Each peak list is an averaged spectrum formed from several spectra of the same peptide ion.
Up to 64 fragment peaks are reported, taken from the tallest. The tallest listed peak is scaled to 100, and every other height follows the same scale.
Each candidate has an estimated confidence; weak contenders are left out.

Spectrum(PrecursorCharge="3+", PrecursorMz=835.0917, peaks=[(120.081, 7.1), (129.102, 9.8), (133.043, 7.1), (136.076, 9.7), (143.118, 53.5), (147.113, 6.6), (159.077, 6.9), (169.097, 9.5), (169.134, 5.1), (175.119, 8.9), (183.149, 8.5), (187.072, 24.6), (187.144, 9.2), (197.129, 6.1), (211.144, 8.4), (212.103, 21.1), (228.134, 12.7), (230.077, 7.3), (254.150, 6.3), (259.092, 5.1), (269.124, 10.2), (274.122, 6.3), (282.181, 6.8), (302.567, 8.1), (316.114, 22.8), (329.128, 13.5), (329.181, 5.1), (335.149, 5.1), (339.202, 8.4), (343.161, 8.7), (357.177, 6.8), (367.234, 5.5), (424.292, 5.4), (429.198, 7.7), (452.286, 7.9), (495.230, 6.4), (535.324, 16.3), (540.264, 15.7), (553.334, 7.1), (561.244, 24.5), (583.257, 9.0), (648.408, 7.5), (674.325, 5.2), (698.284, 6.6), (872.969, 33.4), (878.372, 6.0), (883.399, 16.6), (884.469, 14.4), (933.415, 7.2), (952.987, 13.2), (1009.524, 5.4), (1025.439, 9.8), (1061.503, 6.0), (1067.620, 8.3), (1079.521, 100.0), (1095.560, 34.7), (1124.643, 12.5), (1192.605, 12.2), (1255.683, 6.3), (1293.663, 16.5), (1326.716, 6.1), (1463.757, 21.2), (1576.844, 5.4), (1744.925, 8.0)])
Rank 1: AVGEELC(cam)PALGLTIPVGKDSMSMK, confident
Molecular formula: C107H183N27O35S3
Calculated mass: 2502.2532 Da
Fragment ions:
129.10 y1-18
133.04 imm C(cam)
143.12 a2
147.11 y1
159.08 int. GE-28
169.10 int. PA
169.13 int. PV-28
183.15 int. IP-28
187.07 int. GE
197.13 int. PV
211.14 int. IP
228.13 b3
254.15 int. PVG
259.09 int. EE
274.12 int. LC(cam)
282.18 int. PAL
316.11 int. GEE
329.13 int. C(cam)PA
329.18 a4
339.20 int. PALG
357.18 b4
367.23 int. IPVG
429.20 int. GEEL
452.29 int. PALGL
540.26 y10(2+)
553.33 int. PALGLT
583.26 y5
698.28 y6
872.97 y17(2+)
883.40 y8
952.99 y18(2+)
1009.52 y19(2+)
1061.50 y10-18
1079.52 y10
1192.61 y11
1293.66 y12
1463.76 y14
1576.84 y15
1744.93 y17

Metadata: Species of origin: Escherichia coli. Fragmentation technique: HCD.